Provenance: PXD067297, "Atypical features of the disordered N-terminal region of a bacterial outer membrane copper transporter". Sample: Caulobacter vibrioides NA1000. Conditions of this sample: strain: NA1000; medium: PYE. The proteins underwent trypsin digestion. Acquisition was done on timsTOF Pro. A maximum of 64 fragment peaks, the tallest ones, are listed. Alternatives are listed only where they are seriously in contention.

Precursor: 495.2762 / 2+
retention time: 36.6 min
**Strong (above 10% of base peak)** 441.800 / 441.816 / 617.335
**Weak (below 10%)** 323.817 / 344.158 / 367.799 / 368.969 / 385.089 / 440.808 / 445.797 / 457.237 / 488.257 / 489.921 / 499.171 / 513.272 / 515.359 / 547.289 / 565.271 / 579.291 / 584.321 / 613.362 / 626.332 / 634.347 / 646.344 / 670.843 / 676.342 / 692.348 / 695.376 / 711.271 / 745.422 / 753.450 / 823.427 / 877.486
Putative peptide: LSLPGM(+15.99)TVR 90%
Error: +0.3 ppm
Explained intensity: 3%
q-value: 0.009
Protein match: Nucleotidyltransferase family protein (CCNA_01210, A0A0H3C7D9)
Order not fixed by the main ion series: L1-L3, G5-R9
Annotated peaks:
579.291: y5
676.342: y6